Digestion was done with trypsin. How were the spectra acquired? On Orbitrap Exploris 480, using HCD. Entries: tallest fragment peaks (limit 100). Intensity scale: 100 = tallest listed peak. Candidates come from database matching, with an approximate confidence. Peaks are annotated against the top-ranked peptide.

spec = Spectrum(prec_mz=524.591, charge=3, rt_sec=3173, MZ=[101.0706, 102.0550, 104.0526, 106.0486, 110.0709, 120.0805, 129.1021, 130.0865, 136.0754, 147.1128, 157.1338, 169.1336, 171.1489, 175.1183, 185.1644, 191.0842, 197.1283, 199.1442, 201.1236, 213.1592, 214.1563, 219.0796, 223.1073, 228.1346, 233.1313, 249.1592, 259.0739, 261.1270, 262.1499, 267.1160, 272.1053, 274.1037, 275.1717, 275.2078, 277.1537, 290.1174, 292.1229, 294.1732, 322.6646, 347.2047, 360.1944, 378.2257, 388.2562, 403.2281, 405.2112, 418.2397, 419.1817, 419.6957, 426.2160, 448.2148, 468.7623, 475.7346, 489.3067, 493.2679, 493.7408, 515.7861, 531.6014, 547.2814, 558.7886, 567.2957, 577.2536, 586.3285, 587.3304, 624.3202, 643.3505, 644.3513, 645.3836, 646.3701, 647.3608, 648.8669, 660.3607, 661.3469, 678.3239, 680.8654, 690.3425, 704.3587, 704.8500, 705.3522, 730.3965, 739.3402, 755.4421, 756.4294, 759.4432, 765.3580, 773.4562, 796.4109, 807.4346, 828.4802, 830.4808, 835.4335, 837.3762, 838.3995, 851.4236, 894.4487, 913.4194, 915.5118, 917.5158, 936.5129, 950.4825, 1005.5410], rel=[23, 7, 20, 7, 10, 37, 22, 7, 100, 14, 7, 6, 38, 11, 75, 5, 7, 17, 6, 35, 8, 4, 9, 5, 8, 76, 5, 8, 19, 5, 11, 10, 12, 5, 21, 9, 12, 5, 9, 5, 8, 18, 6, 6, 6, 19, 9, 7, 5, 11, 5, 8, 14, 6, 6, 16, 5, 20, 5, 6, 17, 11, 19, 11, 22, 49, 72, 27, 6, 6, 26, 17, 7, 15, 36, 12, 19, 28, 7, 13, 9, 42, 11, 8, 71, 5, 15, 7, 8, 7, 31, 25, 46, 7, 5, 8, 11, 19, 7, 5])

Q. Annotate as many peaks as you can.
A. 102.0550 imm(E), 104.0526 imm(M), 120.0805 imm(F), 136.0754 imm(Y), 175.1183 y1, 223.1073 a2, 290.1174 b3-H2O, 347.2047 y3, 418.2397 y4, 547.2814 y5, 624.3202 y11-NH3++, 661.3469 y12++, 678.3239 y6, 704.8500 y13++, 705.3522 y13++ isotope, 765.3580 y7, 894.4487 b8

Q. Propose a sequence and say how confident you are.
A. YSGRPVFSMEAATR (confidence 99%)
Probable co-eluting peptide: VLM[Oxidation]LEADSR (2+), giving 213.1592 b2, 262.1499 y2, 360.1944 b3, 448.2148 y4, 577.2536 y5, 690.3425 y6, 837.3762 y7